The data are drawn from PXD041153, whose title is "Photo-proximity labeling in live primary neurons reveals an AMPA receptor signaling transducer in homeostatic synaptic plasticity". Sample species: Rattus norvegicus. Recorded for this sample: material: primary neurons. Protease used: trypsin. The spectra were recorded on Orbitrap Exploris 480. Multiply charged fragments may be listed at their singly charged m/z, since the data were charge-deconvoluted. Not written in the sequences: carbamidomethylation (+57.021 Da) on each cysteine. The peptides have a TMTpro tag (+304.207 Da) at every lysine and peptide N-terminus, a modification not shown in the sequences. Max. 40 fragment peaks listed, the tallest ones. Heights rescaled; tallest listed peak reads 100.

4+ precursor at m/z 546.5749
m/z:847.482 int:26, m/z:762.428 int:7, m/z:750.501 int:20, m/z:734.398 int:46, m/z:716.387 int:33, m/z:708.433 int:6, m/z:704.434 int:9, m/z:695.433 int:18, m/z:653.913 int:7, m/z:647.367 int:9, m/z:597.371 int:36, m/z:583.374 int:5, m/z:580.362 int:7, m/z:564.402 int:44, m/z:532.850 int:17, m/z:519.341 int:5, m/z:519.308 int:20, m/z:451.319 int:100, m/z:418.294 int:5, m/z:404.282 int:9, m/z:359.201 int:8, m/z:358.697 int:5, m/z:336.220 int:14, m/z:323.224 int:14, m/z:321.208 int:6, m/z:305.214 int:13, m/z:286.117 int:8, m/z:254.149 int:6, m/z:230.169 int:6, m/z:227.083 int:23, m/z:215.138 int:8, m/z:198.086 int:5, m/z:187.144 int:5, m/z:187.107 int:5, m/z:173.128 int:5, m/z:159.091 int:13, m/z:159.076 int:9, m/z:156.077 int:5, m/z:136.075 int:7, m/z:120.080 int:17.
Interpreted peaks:
| m/z | ion |
|---|---|
| 451.319 | y(1) |
| 564.402 | y(2) |
| 750.501 | y(4) |
| 404.282 | b(1) |
| 519.308 | b(2) |
| 647.367 | b(3) |
| 734.398 | b(4) |
| 847.482 | b(5) |
| 716.387 | b(4)-H2O |
| 159.076 | int(TG) |
| 187.107 | int(SV) |
| 187.144 | int(LT-CO) |
| 215.138 | int(LT) |
| 305.214 | tag ion |
Match: VDQSILTGESVSVIK
Chance of being right: 99%
Mods: only the fixed ones; Calculated monoisotopic mass: 2182.2706 Da; Matched intensity: 57%; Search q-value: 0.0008; Order taken from the database: L6-V11, S12-V13